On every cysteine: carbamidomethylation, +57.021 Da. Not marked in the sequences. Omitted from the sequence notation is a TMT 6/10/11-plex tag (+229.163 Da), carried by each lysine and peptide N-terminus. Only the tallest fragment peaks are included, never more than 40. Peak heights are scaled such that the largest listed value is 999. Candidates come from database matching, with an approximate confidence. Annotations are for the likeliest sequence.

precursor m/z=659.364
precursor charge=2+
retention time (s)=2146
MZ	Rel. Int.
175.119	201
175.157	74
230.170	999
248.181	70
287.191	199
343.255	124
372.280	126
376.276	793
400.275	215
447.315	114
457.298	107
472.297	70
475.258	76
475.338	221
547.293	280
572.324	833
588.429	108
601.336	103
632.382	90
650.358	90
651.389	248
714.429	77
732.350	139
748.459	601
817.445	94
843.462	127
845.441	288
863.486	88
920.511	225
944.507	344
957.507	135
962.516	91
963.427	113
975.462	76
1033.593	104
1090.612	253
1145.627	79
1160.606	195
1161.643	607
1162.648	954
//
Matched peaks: 175.119: y_1+, 475.258: y_4+, 975.462: y_8+, 343.255: b_1+, 472.297: b_2+, 601.336: b_3+, 714.429: b_4+, 843.462: b_5+, 957.507: b_6+, 650.358: prec-H2O++, 230.170: whole tag
Candidate peptides: {"LEELENVSR": "90%"}
Molecular formula: C53[13C]4H97N14[15N]O20 | Calculated mass: 1316.7139 Da | Matched intensity: 21% | Backbone bonds with an ion: 7 of 8 | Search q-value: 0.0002 | From protein: RNA helicase (Rig1, A0A8I6GKW7) | Organism: Rattus norvegicus | Neutral mass: 1316.713 Da

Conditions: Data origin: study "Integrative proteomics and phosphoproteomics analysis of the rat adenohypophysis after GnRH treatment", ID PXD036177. The sample was sourced from Rattus norvegicus. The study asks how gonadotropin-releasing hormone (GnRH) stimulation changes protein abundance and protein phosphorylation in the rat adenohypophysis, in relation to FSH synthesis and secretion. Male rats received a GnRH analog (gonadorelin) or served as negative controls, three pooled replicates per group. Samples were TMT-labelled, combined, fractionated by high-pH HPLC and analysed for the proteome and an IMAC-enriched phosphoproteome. Sample details: material: adenohypophysis; multiplexed conditions: negative control and GnRH (gonadorelin) treated. The sample was digested using trypsin. Which instrument and fragmentation? Q Exactive HF and HCD.